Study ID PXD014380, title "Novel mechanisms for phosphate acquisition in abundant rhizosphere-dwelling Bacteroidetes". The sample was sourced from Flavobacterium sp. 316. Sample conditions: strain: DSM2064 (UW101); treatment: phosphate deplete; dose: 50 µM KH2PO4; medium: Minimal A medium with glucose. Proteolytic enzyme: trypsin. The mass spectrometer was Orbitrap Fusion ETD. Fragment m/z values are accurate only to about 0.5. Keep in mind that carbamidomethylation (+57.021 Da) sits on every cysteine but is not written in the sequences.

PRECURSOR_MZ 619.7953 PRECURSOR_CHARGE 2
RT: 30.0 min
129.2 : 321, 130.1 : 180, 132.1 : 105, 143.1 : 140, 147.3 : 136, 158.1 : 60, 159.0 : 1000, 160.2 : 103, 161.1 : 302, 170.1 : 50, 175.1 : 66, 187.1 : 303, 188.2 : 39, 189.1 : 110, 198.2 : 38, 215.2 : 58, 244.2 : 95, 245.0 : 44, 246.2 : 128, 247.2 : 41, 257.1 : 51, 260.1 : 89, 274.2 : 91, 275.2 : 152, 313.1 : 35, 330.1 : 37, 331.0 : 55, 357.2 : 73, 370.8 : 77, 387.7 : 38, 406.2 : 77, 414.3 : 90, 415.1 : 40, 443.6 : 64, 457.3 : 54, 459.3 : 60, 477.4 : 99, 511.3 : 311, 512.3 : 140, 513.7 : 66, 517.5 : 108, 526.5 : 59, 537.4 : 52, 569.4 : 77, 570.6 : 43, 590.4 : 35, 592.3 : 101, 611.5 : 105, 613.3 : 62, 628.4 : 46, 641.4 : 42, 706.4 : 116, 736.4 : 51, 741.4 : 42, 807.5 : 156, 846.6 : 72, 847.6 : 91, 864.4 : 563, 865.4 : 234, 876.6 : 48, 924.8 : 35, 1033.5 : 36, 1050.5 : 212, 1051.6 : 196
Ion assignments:
147.3: y1 +K
275.2: y2 +K
406.2: y3 +M
477.4: y4 +A
592.3: y5 +D
706.4: y6 +N
807.5: y7 +T
864.4: y8 +G
1050.5: y9 +W
569.4: y10++ +S
189.1: b2 +TS
129.2: y1-H2O
257.1: y2-H2O
459.3: y4-H2O
1033.5: y9-NH3
357.2: b3-H2O
414.3: b4-H2O
161.1: a2
159.0: imm(W)
865.4: y8 isotope
Match: TSWGTNDAMKK
Reliability: 99%
Monoisotopic mass: 1237.5761 Da; Precursor error: -0.1 ppm; Intensity explained: 52%; Bonds covered: 10 of 10; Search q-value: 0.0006; Observed mass: 1237.576 Da; Stretches of unproven order: none